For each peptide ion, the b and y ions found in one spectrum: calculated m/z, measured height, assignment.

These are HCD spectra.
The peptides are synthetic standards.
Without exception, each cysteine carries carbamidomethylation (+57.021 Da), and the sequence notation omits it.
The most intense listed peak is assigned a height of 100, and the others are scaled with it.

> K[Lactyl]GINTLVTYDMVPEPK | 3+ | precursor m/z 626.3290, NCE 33
mz:1178.576 int:7.5 (y10),
mz:1177.610 int:4.7 (b10),
mz:1079.508 int:24.4 (y9),
mz:978.460 int:19.6 (y8),
mz:899.520 int:2.0 (b8),
mz:817.411 int:4.8 (b14^2),
mz:815.397 int:42.1 (y7),
mz:798.472 int:8.0 (b7),
mz:700.370 int:19.7 (y6),
mz:699.404 int:19.8 (b6),
mz:586.320 int:36.3 (b5),
mz:569.329 int:15.0 (y5),
mz:485.272 int:14.2 (b4),
mz:470.261 int:100.0 (y4),
mz:450.263 int:6.2 (b8^2),
mz:399.740 int:1.4 (b7^2),
mz:373.208 int:2.9 (y3),
mz:371.229 int:15.9 (b3),
mz:350.205 int:2.8 (b6^2),
mz:293.663 int:0.9 (b5^2),
mz:258.145 int:6.1 (b2),
mz:244.166 int:89.0 (y2),
mz:235.634 int:1.0 (y4^2),
mz:147.113 int:6.8 (y1),
mz:129.576 int:0.4 (b2^2)

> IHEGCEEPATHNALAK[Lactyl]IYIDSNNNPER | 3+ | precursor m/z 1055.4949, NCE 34
mz:1903.951 int:6.4 (y16),
mz:1789.908 int:6.6 (y15),
mz:1718.871 int:10.1 (y14),
mz:1605.787 int:34.3 (y13),
mz:1534.750 int:25.9 (y12),
mz:1334.634 int:50.0 (y11),
mz:1221.549 int:100.0 (y10),
mz:1155.577 int:10.1 (y20^2),
mz:1058.486 int:33.3 (y9),
mz:945.402 int:43.4 (y8),
mz:830.375 int:65.5 (y7),
mz:743.343 int:8.2 (y6),
mz:629.300 int:6.3 (y5),
mz:515.257 int:6.3 (y4),
mz:437.214 int:5.3 (b4),
mz:401.214 int:18.3 (y3),
mz:380.193 int:35.9 (b3),
mz:251.150 int:93.5 (b2),
mz:175.119 int:21.1 (y1)

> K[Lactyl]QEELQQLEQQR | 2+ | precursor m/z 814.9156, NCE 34
mz:1428.708 int:14.6 (y11),
mz:1300.649 int:100.0 (y10),
mz:1198.595 int:11.6 (b9),
mz:1171.607 int:39.7 (y9),
mz:1042.564 int:46.0 (y8),
mz:929.480 int:50.5 (y7),
mz:828.410 int:4.7 (b6),
mz:801.421 int:39.4 (y6),
mz:700.351 int:6.1 (b5),
mz:673.363 int:28.5 (y5),
mz:599.801 int:7.1 (b9^2),
mz:587.267 int:17.6 (b4),
mz:560.279 int:30.0 (y4),
mz:458.225 int:26.4 (b3),
mz:431.236 int:28.1 (y3),
mz:329.182 int:53.4 (b2),
mz:303.178 int:16.2 (y2),
mz:175.119 int:28.9 (y1)

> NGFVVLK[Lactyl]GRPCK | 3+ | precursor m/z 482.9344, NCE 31
mz:1140.652 int:3.6 (b10),
mz:887.499 int:0.8 (b8),
mz:817.435 int:11.7 (y6),
mz:666.876 int:19.5 (y11^2),
mz:564.832 int:0.3 (y9^2),
mz:517.277 int:0.8 (b5),
mz:515.297 int:0.6 (y8^2),
mz:465.763 int:7.0 (y7^2),
mz:418.208 int:6.9 (b4),
mz:409.221 int:1.0 (y6^2),
mz:319.140 int:100.0 (b3),
mz:309.163 int:0.5 (y5^2),
mz:307.143 int:0.5 (y2),
mz:172.072 int:82.2 (b2),
mz:147.113 int:25.1 (y1)

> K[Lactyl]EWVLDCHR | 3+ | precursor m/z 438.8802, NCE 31
mz:1114.510 int:0.2 (y8),
mz:843.425 int:0.3 (b6),
mz:799.388 int:0.5 (y6),
mz:728.398 int:3.5 (b5),
mz:615.314 int:31.8 (b4),
mz:516.245 int:89.6 (b3),
mz:422.216 int:0.8 (b6^2),
mz:330.166 int:78.6 (b2),
mz:312.178 int:85.5 (y2),
mz:175.119 int:100.0 (y1),
mz:156.593 int:12.4 (y2^2)

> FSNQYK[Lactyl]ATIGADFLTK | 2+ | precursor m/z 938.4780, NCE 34
mz:1399.747 int:13.3 (y12),
mz:1236.683 int:24.2 (y11),
mz:1036.567 int:53.5 (y10),
mz:965.530 int:65.1 (y9),
mz:864.483 int:25.4 (y8),
mz:840.389 int:7.0 (b6),
mz:751.398 int:92.1 (y7),
mz:694.377 int:10.4 (y6),
mz:640.273 int:18.1 (b5),
mz:623.340 int:33.3 (y5),
mz:508.313 int:52.1 (y4),
mz:477.209 int:32.8 (b4),
mz:361.245 int:35.3 (y3),
mz:349.151 int:21.4 (b3),
mz:248.160 int:81.2 (y2),
mz:235.108 int:30.5 (b2),
mz:147.113 int:100.0 (y1)

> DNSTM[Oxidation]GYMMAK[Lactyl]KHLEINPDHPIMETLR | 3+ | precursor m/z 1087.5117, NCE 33
mz:1422.189 int:9.5 (y23^2),
mz:1348.672 int:36.5 (y22^2),
mz:1320.161 int:9.5 (y21^2),
mz:1238.629 int:35.5 (y20^2),
mz:859.471 int:7.4 (y7),
mz:622.214 int:5.9 (b6),
mz:518.293 int:44.6 (y4),
mz:418.157 int:11.8 (b4),
mz:389.251 int:48.3 (y3),
mz:317.109 int:21.3 (b3),
mz:288.203 int:14.6 (y2),
mz:230.077 int:100.0 (b2),
mz:175.119 int:61.8 (y1)

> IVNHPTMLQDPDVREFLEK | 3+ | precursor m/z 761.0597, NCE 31
mz:1460.720 int:3.1 (b13),
mz:1375.685 int:4.0 (y11),
mz:1361.652 int:3.3 (b12),
mz:1247.627 int:4.3 (y10),
mz:1149.572 int:26.9 (b10),
mz:1132.600 int:41.8 (y9),
mz:1068.033 int:1.9 (b18^2),
mz:1035.010 int:23.5 (y17^2),
mz:1003.512 int:13.8 (b17^2),
mz:977.988 int:1.0 (y16^2),
mz:946.970 int:7.2 (b16^2),
mz:920.520 int:21.8 (y7),
mz:909.459 int:35.6 (y15^2),
mz:906.487 int:9.3 (b8),
mz:873.436 int:5.1 (b15^2),
mz:860.932 int:8.9 (y14^2),
mz:821.452 int:6.4 (y6),
mz:810.409 int:1.1 (y13^2),
mz:793.403 int:19.0 (b7),
mz:744.888 int:4.6 (y12^2),
mz:730.864 int:11.7 (b13^2),
mz:688.346 int:11.9 (y11^2),
mz:681.330 int:24.7 (b12^2),
mz:665.350 int:6.7 (y5),
mz:662.362 int:7.2 (b6),
mz:566.803 int:99.6 (y9^2),
mz:561.314 int:10.7 (b5),
mz:536.308 int:3.5 (y4),
mz:464.262 int:25.4 (b4),
mz:460.764 int:32.2 (y7^2),
mz:397.205 int:3.0 (b7^2),
mz:333.179 int:33.1 (y5^2),
mz:327.203 int:14.8 (b3),
mz:276.155 int:26.1 (y2),
mz:213.160 int:21.7 (b2),
mz:147.113 int:100.0 (y1)